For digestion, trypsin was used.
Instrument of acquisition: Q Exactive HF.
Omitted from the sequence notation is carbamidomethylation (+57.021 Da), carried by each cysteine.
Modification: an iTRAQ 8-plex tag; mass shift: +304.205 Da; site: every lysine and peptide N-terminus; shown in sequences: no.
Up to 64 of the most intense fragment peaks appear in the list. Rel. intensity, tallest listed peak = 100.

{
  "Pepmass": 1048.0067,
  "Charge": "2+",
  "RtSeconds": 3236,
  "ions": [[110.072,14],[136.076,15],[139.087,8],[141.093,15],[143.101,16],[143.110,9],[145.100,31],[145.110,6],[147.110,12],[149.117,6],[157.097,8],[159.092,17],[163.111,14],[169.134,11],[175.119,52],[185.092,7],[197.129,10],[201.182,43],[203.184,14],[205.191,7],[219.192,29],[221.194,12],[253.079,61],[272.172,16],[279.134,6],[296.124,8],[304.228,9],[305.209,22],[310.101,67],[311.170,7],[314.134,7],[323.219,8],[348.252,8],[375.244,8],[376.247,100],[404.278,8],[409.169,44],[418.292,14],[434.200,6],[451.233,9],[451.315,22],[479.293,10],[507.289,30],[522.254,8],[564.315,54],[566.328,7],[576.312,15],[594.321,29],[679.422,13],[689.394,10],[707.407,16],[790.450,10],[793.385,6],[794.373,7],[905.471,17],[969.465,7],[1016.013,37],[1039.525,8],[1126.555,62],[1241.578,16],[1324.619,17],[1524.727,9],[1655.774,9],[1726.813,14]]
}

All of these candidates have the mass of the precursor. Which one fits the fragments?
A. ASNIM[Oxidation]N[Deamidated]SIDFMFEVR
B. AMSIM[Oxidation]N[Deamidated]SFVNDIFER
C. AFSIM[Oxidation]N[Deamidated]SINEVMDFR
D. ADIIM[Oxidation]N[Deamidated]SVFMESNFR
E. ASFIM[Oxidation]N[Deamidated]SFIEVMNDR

B
A count of matched b and y ions gives 2 for A, 12 for B, 2 for C, 2 for D and 2 for E.

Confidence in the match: 99%
Annotated peaks: 175.119 [y1]; 348.252 [a1]; 376.247 [b1]; 434.200 [y3-NH3]; 451.233 [y3]; 479.293 [a2]; 507.289 [b2]; 564.315 [y4]; 566.328 [a3]; 576.312 [b3-H2O]; 594.321 [b3]; 689.394 [b4-H2O]; 707.407 [b4]; 790.450 [b5-CH4SO]; 793.385 [y6]; 905.471 [b6-CH4SO]; 969.465 [b6]; 1016.013 [prec-CH4SO 2+]; 1039.525 [y8]; 1126.555 [y9]; 1241.578 [y10]; 1324.619 [y11-CH4SO]; 1524.727 [y13-CH4SO]; 1655.774 [y14-CH4SO]